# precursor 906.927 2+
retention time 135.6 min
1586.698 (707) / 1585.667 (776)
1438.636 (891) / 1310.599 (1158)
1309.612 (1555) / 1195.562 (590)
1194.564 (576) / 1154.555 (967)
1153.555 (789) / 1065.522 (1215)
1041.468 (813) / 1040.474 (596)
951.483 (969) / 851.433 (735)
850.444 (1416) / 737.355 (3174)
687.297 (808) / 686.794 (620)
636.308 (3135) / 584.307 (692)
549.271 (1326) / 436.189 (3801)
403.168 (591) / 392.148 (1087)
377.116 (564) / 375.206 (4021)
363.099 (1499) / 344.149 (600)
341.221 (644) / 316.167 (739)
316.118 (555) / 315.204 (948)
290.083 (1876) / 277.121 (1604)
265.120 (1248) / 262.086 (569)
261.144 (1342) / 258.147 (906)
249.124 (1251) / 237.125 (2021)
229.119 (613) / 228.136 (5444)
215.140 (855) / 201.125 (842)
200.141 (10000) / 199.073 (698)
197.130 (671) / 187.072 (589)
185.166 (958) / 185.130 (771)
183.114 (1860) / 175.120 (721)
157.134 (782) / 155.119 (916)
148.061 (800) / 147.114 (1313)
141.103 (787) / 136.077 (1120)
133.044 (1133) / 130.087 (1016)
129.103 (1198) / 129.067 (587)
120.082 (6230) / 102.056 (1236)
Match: NLFEDQ[+0.9840]NTLTSIC[+57.0215]EK
Confidence: 0.95
Modified residues: deamidation on Q6 and carbamidomethylation on C13 | Elemental formula: C76H121N19O30S | Intensity explained: 69% | Bonds covered: 12 of 14 | Protein: Exportin-2 (CSE1L, P55060) | Protein positions: 332-346 | Organism: Homo sapiens | Observed mass: 1811.839 Da | Residues whose order the peaks leave open: N1-L2, C13-E14
Fragment matches:
- 200.141: a2
- 120.082: imm F
- 228.136: b2
- 375.206: b3
- 436.189: y3
- 737.355: y6
- 636.308: y5
- 290.083: internal C[+57.0215]E
- 183.114: internal SI-H2O
- 277.121: internal FE
- 1309.612: y11
- 850.444: y7
- 549.271: y4
- 147.114: y1
- 249.124: internal FE-CO
- 102.056: imm E
- 1065.522: y9
- 129.103: y1-H2O
- 133.044: imm C(cam)
- 392.148: internal FED
- 130.087: y1-NH3
- 951.483: y8
- 258.147: y2-H2O
- 1438.636: y12
- 215.140: internal TL
- 201.125: internal SI
- 197.130: internal TL-H2O
- 403.168: internal IC[+57.0215]E
- 1195.562: y10 iso1
- 1194.564: y10
- 262.086: internal C[+57.0215]E-CO

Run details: The biological material was derived from Homo sapiens. Recorded for this sample: method: Q Exactive, LC-MS/MS. The peptides result from digestion with trypsin. Fragmentation was done with HCD.